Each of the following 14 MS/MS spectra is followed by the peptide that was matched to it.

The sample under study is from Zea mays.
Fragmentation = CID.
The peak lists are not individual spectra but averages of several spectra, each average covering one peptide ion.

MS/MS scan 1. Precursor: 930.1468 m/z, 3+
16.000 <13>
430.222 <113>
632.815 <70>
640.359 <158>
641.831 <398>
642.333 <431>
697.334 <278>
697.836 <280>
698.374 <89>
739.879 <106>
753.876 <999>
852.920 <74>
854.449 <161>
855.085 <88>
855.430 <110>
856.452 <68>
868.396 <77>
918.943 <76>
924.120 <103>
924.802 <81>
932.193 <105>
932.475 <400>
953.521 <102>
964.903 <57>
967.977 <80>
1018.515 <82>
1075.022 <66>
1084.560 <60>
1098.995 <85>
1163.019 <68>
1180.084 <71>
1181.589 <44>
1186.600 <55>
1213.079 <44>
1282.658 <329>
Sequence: ILHSGKPDGLMDEIPTMVVDPLPEGK - probable
Modified residues: none
Peaks accounted for:
  430.222 y4
  640.359 y6 +PL
  854.449 y8 +VD
  953.521 y9 +V
  1084.560 y10 +M
  1282.658 y12 +PT
  641.831 y12^2
  698.374 y13^2 +I
  1213.079 y23^2
  632.815 b12^2
  697.334 b13^2 +E
  753.876 b14^2 +I
  852.920 b16^2 +PT
  967.977 b18^2 +MV
  1075.022 b20^2 +VD
  1180.084 b22^2 +PL
  924.120 parent-H2O^3
  642.333 y12^2+i
  697.836 b13^2+i

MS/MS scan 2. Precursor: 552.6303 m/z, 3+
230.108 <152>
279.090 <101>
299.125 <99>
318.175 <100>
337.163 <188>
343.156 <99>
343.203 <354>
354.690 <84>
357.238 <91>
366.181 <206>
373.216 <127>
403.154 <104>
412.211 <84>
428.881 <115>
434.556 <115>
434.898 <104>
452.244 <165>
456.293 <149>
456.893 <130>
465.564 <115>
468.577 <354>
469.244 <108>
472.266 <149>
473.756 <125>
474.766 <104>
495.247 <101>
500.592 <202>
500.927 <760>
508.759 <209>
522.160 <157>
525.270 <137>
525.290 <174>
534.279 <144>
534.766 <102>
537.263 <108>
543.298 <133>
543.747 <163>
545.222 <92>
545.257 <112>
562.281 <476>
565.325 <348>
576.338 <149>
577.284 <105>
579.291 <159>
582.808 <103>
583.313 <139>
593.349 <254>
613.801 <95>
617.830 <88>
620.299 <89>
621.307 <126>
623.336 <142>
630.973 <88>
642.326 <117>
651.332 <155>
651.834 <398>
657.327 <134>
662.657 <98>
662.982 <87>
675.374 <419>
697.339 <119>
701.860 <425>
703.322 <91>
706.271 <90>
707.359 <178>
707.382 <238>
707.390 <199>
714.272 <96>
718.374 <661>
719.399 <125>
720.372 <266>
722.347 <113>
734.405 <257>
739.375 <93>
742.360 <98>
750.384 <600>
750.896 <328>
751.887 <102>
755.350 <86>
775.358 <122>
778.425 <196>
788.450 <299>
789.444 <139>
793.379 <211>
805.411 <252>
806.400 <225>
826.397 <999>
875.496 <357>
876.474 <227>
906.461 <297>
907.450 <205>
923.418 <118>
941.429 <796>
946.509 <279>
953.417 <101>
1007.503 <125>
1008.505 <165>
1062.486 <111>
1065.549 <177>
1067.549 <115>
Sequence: GVPTHVTWANHLPAR - confident
Modified residues: none
Peaks accounted for:
  343.203 y3 +PAR
  456.293 y4 +L
  593.349 y5 +H
  707.390 y6 +N
  778.425 y7 +A
  1065.549 y9 +TW
  582.808 y10^2 +V
  651.332 y11^2 +H
  701.860 y12^2 +T
  750.384 y13^2 +P
  500.592 y13^3
  657.327 b12^2
  576.338 y5-NH3
  642.326 y11-H2O^2
  697.339 b13-NH3^2
  583.313 y10^2+i
  750.896 y13^2+i

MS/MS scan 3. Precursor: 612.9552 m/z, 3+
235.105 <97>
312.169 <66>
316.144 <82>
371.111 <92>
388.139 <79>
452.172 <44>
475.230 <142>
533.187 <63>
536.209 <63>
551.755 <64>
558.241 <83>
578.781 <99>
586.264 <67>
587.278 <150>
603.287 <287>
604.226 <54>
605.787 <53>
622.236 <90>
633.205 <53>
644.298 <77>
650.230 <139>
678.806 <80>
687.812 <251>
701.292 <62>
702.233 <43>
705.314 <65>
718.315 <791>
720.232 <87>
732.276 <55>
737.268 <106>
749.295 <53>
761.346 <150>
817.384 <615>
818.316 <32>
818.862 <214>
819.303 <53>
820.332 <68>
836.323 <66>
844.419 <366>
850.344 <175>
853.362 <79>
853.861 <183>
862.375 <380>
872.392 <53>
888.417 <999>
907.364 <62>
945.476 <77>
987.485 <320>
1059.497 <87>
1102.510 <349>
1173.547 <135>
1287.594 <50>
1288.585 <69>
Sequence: ISDFSNADVAVDQYHR - confident
Modified residues: none
Peaks accounted for:
  312.169 y2 +HR
  475.230 y3 +Y
  603.287 y4 +Q
  718.315 y5 +D
  817.384 y6 +V
  888.417 y7 +A
  987.485 y8 +V
  1102.510 y9 +D
  551.755 y9^2
  1173.547 y10 +A
  587.278 y10^2
  1287.594 y11 +N
  644.298 y11^2
  687.812 y12^2 +S
  761.346 y13^2 +F
  818.862 y14^2 +D
  862.375 y15^2 +S
  316.144 b3 +ISD
  850.344 b8
  586.264 y4-NH3
  701.292 y5-NH3
  678.806 y12-H2O^2
  853.362 y15-H2O^2
  853.861 y15-NH3^2
  235.105 internal FS
  388.139 internal SNAD
  1288.585 y11+i

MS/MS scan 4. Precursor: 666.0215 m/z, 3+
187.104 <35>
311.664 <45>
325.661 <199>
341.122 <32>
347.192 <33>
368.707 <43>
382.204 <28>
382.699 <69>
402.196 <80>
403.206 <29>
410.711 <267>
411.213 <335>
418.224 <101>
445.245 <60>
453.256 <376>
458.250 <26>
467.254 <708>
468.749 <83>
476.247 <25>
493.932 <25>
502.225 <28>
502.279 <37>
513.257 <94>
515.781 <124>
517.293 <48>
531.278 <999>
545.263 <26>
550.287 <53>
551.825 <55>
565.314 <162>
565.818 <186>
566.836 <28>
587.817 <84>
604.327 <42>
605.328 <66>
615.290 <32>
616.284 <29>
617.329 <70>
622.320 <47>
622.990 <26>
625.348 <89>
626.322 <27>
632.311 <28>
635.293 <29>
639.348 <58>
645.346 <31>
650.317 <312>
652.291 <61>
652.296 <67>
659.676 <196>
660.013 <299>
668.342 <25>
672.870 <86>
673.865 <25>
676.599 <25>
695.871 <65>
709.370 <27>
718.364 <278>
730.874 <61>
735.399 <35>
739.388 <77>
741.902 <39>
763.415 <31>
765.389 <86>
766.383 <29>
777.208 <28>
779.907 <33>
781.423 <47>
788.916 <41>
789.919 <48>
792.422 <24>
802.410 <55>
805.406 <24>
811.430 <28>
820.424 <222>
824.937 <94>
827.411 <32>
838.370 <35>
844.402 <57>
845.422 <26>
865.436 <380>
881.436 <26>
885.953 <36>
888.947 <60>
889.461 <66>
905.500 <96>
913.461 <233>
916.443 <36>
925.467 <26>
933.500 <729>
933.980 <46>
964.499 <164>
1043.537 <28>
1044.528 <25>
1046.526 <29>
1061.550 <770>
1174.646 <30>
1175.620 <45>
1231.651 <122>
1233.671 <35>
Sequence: K[Acetyl]GGTEHLGLPVFNSVAEAK - probable; [Acetyl]-KGGTEHLGLPVFNSVAEAK - unlikely
Too few site-determining ions to place the modification firmly.
Modified residues: acetylation on K1
Peaks accounted for, assuming the first:
  347.192 y3 +EAK
  418.224 y4 +A
  517.293 y5 +V
  604.327 y6 +S
  718.364 y7 +N
  865.436 y8 +F
  964.499 y9 +V
  1061.550 y10 +P
  531.278 y10^2
  1174.646 y11 +L
  587.817 y11^2
  1231.651 y12 +G
  672.870 y13^2 +L
  913.461 y18^2
  652.296 b6
  765.389 b7 +L
  789.919 b15^2
  925.467 b18^2 +AEA
  1043.537 y10-H2O
  1044.528 y10-NH3
  881.436 b17-NH3^2
  660.013 parent-H2O^3
  545.263 internal PVFNS
  766.383 b7+i

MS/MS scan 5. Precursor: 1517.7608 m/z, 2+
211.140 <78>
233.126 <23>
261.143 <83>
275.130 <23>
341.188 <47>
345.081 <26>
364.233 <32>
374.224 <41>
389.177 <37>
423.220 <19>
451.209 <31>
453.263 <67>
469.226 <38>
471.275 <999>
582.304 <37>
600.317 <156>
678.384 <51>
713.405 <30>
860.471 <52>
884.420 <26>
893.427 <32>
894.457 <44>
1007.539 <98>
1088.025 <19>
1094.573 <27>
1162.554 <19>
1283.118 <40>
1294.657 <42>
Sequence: HLLASGVSEISAESSFTSIEEFLEPLEL - probable
Modified residues: none; Source protein: Phosphoenolpyruvate carboxylase 1 (PEP1, P04711); Species: Zea mays
Peaks accounted for:
  261.143 y2 +EL
  374.224 y3 +L
  471.275 y4 +P
  600.317 y5 +E
  713.405 y6 +L
  860.471 y7 +F
  364.233 b3 +HLL
  678.384 b7
  894.457 b9 +SE
  1007.539 b10 +I
  1094.573 b11 +S
  1294.657 b13 +AE
  1088.025 b21^2
  453.263 y4-H2O
  582.304 y5-H2O
  893.427 b18-H2O^2
  211.140 internal PL
  469.226 internal EPLE

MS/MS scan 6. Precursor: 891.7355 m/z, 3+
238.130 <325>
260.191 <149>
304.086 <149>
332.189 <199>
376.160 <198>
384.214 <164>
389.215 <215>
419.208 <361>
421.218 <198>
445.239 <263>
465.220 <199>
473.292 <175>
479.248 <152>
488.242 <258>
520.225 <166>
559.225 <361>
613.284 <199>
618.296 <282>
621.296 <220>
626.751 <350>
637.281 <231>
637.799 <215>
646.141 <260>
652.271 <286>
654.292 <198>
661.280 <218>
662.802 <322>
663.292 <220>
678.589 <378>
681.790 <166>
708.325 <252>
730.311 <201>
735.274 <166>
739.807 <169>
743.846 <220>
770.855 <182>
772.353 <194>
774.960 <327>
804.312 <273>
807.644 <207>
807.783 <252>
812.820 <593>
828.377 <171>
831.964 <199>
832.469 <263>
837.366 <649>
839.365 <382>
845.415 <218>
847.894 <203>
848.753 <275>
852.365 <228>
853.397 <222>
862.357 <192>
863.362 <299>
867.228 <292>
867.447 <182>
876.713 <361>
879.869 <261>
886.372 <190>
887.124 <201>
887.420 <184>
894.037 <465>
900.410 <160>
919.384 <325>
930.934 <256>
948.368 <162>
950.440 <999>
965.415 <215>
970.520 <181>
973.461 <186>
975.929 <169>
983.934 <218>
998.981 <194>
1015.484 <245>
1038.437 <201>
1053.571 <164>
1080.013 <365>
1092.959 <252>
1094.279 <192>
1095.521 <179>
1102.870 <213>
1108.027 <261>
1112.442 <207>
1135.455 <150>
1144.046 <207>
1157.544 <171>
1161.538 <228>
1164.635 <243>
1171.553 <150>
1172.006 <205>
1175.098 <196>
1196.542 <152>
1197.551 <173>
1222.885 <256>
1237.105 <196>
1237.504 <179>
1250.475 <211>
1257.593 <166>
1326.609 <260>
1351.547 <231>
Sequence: HQQAFGYSSEDVQM[Oxidation]VIESMASQGK - confident
Modified residues: oxidation on M14; Source protein: Ferredoxin-dependent glutamate synthase, chloroplastic (GLSF, P23225); Species: Zea mays
Peaks accounted for:
  332.189 y3 +QGK
  419.208 y4 +S
  621.296 y6 +MA
  708.325 y7 +S
  837.366 y8 +E
  950.440 y9 +I
  1196.542 y11 +M[Oxidation]V
  662.802 y12^2 +Q
  465.220 b4
  919.384 b8
  1135.455 b10 +SE
  1250.475 b11 +D
  812.820 b14^2 +VQM[Oxidation]
  862.357 b15^2 +V
  654.292 y12-NH3^2
  376.160 b3-H2O
  652.271 b6-NH3
  559.225 b10-H2O^2
  730.311 b13-H2O^2
  804.312 b14-NH3^2
  238.130 a2
  488.242 internal QM[Oxidation]VI
  1197.551 y11+i

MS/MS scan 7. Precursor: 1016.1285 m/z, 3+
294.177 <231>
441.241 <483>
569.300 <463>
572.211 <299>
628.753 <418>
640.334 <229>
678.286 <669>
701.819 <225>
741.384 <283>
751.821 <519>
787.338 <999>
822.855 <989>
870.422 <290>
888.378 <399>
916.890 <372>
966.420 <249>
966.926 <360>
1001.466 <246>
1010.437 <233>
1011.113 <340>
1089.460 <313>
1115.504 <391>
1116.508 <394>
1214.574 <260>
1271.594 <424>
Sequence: HAEGGEDDNFAIVFAAMGVNMETAQFFK - confident
Modified residues: none
Peaks accounted for:
  294.177 y2 +FK
  441.241 y3 +F
  569.300 y4 +Q
  640.334 y5 +A
  741.384 y6 +T
  870.422 y7 +E
  1001.466 y8 +M
  1115.504 y9 +N
  1214.574 y10 +V
  1271.594 y11 +G
  701.819 y12^2 +M
  572.211 b11^2
  628.753 b12^2 +I
  678.286 b13^2 +V
  751.821 b14^2 +F
  787.338 b15^2 +A
  822.855 b16^2 +A
  888.378 b17^2 +M
  916.890 b18^2 +G
  966.420 b19^2 +V
  1010.437 parent-NH3^3
  966.926 b19^2+i
  1116.508 y9+i

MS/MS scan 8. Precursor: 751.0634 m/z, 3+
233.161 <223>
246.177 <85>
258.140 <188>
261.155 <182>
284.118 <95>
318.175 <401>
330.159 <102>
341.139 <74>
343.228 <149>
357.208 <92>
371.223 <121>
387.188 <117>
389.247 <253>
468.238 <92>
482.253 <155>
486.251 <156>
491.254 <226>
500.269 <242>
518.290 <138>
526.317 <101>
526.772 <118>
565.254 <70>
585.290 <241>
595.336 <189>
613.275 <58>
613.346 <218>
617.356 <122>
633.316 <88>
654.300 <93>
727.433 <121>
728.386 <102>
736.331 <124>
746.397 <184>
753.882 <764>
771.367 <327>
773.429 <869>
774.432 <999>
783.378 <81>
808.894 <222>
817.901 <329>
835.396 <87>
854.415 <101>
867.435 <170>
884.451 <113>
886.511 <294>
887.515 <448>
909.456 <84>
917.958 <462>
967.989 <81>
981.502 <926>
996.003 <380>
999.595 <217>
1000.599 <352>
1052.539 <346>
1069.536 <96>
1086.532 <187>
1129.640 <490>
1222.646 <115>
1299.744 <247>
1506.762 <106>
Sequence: LFGVTVEPADGLAPIWHSDVK - confident
Modified residues: none
Peaks accounted for:
  246.177 y2 +VK
  585.290 y5 +HSD
  771.367 y6 +W
  884.451 y7 +I
  981.502 y8 +P
  491.254 y8^2
  1052.539 y9 +A
  526.772 y9^2
  1222.646 y11 +GL
  817.901 y15^2
  867.435 y16^2 +V
  917.958 y17^2 +T
  996.003 y19^2 +GV
  1069.536 y20^2 +F
  261.155 b2 +LF
  318.175 b3 +G
  518.290 b5 +VT
  617.356 b6 +V
  746.397 b7 +E
  1086.532 b11
  482.253 y8-H2O^2
  808.894 y15-H2O^2
  728.386 b7-H2O
  233.161 a2
  258.140 internal GVT
  284.118 internal PAD
  330.159 internal TVE
  341.139 internal PADG
  357.208 internal GVTV
  736.331 internal PIWHSD

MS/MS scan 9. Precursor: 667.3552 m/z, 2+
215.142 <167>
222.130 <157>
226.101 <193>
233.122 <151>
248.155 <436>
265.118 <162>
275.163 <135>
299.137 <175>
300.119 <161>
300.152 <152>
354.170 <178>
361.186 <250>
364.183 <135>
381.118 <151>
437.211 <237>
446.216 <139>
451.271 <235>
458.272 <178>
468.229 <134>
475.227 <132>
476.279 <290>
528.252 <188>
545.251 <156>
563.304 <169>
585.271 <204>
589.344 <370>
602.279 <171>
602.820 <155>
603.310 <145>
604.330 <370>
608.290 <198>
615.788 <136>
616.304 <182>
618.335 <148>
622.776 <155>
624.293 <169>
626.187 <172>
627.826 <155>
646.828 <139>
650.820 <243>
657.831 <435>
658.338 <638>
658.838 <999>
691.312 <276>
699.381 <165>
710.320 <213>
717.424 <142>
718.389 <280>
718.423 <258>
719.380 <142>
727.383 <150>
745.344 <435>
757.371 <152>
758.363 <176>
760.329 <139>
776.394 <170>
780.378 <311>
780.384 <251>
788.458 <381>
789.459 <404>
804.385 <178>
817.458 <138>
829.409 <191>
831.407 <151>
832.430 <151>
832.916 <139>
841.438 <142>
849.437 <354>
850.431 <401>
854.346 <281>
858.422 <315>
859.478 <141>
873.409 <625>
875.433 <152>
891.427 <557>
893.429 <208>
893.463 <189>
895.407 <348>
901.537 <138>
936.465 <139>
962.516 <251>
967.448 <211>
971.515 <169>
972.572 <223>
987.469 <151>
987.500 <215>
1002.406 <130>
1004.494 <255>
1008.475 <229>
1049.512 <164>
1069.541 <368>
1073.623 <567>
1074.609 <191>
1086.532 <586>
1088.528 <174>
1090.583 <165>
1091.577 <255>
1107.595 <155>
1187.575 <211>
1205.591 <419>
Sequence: KDQLMELLDTK - confident
Modified residues: none
Peaks accounted for:
  248.155 y2 +TK
  476.279 y4 +LD
  589.344 y5 +L
  718.389 y6 +E
  849.437 y7 +M
  962.516 y8 +L
  1090.583 y9 +Q
  1205.591 y10 +D
  603.310 y10^2
  616.304 b5
  745.344 b6 +E
  858.422 b7 +L
  971.515 b8 +L
  1086.532 b9 +D
  1187.575 b10 +T
  458.272 y4-H2O
  831.407 y7-H2O
  832.430 y7-NH3
  354.170 b3-H2O
  468.229 b4-NH3
  300.152 b5-NH3^2
  364.183 b6-H2O^2
  1069.541 b9-NH3
  585.271 b10-H2O^2
  658.338 parent-H2O^2
  658.838 parent-NH3^2
  719.380 y6+i

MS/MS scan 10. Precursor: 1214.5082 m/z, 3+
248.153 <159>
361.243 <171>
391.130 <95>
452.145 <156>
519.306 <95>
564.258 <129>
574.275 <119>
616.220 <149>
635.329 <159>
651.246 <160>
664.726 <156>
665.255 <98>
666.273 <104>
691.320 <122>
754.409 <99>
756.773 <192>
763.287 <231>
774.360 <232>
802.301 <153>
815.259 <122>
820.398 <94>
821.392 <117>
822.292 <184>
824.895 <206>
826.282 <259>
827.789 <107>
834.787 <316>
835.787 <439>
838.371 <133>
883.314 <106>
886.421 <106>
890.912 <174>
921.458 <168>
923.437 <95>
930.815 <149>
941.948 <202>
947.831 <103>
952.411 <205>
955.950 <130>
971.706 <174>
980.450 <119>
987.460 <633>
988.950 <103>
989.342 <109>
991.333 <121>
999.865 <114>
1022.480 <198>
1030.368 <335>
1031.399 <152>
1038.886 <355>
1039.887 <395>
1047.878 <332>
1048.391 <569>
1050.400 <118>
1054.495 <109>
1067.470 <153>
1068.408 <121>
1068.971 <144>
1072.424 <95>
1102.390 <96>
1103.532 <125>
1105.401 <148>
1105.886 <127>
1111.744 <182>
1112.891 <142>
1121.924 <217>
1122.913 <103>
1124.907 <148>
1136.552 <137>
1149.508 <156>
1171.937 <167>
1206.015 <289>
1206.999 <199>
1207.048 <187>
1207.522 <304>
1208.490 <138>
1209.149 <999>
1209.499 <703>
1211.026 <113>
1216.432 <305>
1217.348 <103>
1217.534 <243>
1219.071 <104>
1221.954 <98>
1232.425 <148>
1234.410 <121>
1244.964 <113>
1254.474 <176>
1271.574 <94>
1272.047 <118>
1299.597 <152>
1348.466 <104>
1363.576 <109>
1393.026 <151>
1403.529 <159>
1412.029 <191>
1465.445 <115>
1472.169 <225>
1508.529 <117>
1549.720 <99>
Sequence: HC[Carbamidomethyl]ENC[Carbamidomethyl]NSSLENYC[Carbamidomethyl]PETVFTYNTTDADGTITK - confident
Modified residues: carbamidomethylation on C2, carbamidomethylation on C5 and carbamidomethylation on C13
Peaks accounted for:
  248.153 y2 +TK
  361.243 y3 +I
  519.306 y5 +GT
  820.398 y8 +DAD
  921.458 y9 +T
  1022.480 y10 +T
  1136.552 y11 +N
  1299.597 y12 +Y
  774.360 y14^2 +FT
  987.460 y18^2
  1067.470 y19^2 +C[Carbamidomethyl]
  1206.015 y21^2 +NY
  815.259 b6
  1102.390 b9 +SSL
  616.220 b10^2 +E
  1508.529 b12 +NY
  834.787 b13^2 +C[Carbamidomethyl]
  883.314 b14^2 +P
  947.831 b15^2 +E
  1047.878 b17^2 +TV
  1171.937 b19^2 +FT
  664.726 b11-NH3^2
  826.282 b13-NH3^2
  1038.886 b17-H2O^2
  1112.891 b18-NH3^2
  1244.964 b20-NH3^2
  1208.490 parent-H2O^3
  574.275 internal PETVF
  1048.391 b17^2+i

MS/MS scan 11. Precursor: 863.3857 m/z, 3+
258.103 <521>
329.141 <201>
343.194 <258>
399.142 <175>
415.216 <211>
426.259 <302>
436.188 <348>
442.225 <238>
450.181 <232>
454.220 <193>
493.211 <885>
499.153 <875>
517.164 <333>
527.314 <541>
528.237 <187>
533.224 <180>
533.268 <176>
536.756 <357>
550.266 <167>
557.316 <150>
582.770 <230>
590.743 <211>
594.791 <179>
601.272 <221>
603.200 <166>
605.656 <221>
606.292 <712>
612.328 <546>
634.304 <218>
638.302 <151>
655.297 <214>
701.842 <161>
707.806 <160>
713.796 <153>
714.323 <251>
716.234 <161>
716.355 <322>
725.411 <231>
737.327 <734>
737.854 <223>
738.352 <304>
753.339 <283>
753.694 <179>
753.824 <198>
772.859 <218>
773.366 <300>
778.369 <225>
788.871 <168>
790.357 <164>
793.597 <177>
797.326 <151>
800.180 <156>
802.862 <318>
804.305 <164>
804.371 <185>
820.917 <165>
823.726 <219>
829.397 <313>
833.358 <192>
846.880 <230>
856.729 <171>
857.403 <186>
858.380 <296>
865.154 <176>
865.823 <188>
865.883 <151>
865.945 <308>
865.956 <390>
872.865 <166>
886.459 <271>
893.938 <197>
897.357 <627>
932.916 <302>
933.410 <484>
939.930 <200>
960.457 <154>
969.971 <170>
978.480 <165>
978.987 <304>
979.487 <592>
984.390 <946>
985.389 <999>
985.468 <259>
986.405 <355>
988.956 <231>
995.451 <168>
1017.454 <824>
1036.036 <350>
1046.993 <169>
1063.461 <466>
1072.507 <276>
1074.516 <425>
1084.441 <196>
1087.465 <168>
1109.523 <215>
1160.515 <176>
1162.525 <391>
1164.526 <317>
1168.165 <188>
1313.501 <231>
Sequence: LFGDQTQSDAVLDDVSC[Carbamidomethyl]MLGC[Carbamidomethyl]TR - confident
Modified residues: carbamidomethylation on C17 and carbamidomethylation on C21
Peaks accounted for:
  436.188 y3 +C[Carbamidomethyl]TR
  493.211 y4 +G
  606.292 y5 +L
  737.327 y6 +M
  897.357 y7 +C[Carbamidomethyl]
  984.390 y8 +S
  1313.501 y11 +DDV
  713.796 y12^2 +L
  790.357 b7
  1063.461 b10 +SDA
  1162.525 b11 +V
  533.224 y9-H2O^2
  590.743 y10-H2O^2
  985.389 y8+i
  986.405 y8+2i

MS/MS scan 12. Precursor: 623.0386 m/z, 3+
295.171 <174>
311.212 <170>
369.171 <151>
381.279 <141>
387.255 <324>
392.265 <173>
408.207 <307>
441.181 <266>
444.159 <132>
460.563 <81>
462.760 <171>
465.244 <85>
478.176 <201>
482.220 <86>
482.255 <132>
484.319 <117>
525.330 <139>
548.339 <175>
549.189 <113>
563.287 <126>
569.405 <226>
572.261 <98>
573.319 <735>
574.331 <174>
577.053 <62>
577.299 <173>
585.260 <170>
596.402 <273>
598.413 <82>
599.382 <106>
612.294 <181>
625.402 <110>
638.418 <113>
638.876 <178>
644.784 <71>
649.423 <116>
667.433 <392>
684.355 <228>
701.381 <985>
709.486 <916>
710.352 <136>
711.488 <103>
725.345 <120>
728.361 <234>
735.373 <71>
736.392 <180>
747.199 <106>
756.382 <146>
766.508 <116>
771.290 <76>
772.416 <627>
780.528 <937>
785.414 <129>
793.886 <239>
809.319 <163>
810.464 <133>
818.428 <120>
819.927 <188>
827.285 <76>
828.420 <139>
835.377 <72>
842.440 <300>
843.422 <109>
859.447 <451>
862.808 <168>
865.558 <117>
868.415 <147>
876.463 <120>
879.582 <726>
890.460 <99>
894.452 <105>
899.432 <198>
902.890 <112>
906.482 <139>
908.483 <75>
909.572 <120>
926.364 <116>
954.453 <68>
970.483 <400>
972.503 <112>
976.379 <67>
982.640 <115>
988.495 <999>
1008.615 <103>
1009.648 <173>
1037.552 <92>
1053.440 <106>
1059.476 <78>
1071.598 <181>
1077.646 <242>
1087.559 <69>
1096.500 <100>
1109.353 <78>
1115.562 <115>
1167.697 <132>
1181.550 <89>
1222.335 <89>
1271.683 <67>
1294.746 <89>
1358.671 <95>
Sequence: KLLAGLLAVESAQDAVIR - probable
Modified residues: none
Peaks accounted for:
  387.255 y3 +VIR
  573.319 y5 +DA
  701.381 y6 +Q
  772.416 y7 +A
  859.447 y8 +S
  988.495 y9 +E
  1087.559 y10 +V
  1271.683 y12 +LA
  596.402 b6
  709.486 b7 +L
  780.528 b8 +A
  879.582 b9 +V
  1008.615 b10 +E
  548.339 b11^2 +S
  1294.746 b13 +AQ
  684.355 y6-NH3
  842.440 y8-NH3
  970.483 y9-H2O
  1077.646 b11-H2O
  638.876 b13-H2O^2
  574.331 y5+i

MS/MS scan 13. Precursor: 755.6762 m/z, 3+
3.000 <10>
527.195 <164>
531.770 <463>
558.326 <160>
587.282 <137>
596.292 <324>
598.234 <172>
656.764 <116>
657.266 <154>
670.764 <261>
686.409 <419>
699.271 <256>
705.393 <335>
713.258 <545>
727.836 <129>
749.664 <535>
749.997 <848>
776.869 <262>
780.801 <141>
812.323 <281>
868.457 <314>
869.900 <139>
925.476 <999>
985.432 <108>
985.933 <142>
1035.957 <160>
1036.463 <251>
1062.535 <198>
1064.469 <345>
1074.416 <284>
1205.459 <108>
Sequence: HGTC[Carbamidomethyl]AADVFDEHGYFQAALR - confident
Modified residues: carbamidomethylation on C4
Peaks accounted for:
  558.326 y5
  705.393 y6 +F
  868.457 y7 +Y
  925.476 y8 +G
  1062.535 y9 +H
  531.770 y9^2
  596.292 y10^2 +E
  776.869 y13^2 +VFD
  869.900 y15^2 +AD
  985.432 y17^2 +C[Carbamidomethyl]A
  1035.957 y18^2 +T
  1064.469 y19^2 +G
  527.195 b5
  598.234 b6 +A
  713.258 b7 +D
  812.323 b8 +V
  1074.416 b10 +FD
  670.764 b12^2 +EH
  699.271 b13^2 +G
  780.801 b14^2 +Y
  587.282 y10-H2O^2
  749.664 parent-H2O^3
  749.997 parent-NH3^3
  985.933 y17^2+i
  1036.463 y18^2+i

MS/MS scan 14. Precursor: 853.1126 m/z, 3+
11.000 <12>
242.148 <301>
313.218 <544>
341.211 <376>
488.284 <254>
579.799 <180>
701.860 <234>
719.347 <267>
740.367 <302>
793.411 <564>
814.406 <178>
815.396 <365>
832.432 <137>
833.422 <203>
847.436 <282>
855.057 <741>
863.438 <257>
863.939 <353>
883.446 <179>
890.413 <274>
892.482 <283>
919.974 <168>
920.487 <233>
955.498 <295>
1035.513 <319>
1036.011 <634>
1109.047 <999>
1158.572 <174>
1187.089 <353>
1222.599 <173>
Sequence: IAGVFC[Carbamidomethyl]AIVSHPADNLVSFLNNAK - probable
Modified residues: carbamidomethylation on C6
Peaks accounted for:
  793.411 y7
  892.482 y8 +V
  701.860 y13^2
  863.438 y16^2 +VSH
  919.974 y17^2 +I
  955.498 y18^2 +A
  1035.513 y19^2 +C[Carbamidomethyl]
  1109.047 y20^2 +F
  1158.572 y21^2 +V
  1187.089 y22^2 +G
  1222.599 y23^2 +A
  242.148 b3 +IAG
  341.211 b4 +V
  488.284 b5 +F
  719.347 b7 +C[Carbamidomethyl]A
  832.432 b8 +I
  833.422 b16^2
  814.406 b8-H2O
  313.218 a4
  847.436 parent-NH3^3
  863.939 y16^2+i
  920.487 y17^2+i
  1036.011 y19^2+i